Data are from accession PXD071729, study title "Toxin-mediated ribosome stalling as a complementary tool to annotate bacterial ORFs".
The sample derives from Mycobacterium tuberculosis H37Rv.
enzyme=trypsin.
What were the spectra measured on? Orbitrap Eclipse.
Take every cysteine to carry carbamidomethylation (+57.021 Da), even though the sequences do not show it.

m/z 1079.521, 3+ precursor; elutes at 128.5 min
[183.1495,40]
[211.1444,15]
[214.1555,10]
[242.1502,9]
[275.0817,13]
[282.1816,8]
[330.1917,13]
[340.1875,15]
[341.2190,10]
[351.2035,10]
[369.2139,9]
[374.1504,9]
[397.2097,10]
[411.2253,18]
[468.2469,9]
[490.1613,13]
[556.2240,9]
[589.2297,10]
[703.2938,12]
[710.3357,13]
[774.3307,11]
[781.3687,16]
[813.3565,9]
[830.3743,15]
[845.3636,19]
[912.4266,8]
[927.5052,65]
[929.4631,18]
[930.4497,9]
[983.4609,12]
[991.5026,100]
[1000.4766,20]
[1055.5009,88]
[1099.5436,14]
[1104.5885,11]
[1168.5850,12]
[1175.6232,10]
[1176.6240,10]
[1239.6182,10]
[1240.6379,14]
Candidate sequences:
* QIVMGDADVAVCGGVEGPIEALPIAAFSM[Oxidation]M[Oxidation]R | probable, 90%
Modifications: oxidation on M29 and oxidation on M30
Formula: C138H226N36O45S4
Theoretical neutral mass: 3235.5386 Da
Bond coverage: 12 of 30
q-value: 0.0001
From protein: 3-oxoacyl-[acyl-carrier-protein] synthase 1 (kasA, P9WQD9)
Location: 184-214
Annotation: [(556.22, "y4"), (703.29, "y5"), (774.33, "y6"), (845.36, "y7"), (1055.50, "y9"), (1168.59, "y10"), (1239.62, "y11"), (242.15, "b2"), (341.22, "b3"), (830.37, "b8"), (1000.48, "b10"), (1099.54, "b11"), (781.37, "y7-64"), (991.50, "y9-64"), (1104.59, "y10-64"), (1175.62, "y11-64"), (983.46, "b10-17"), (214.16, "a2"), (275.08, "internal-CGG"), (282.18, "internal-ALP"), (340.19, "internal-PIE"), (374.15, "internal-VCGG"), (397.21, "internal-EGPI"), (411.23, "internal-PIEA"), (1176.62, "y11-64 isotope")]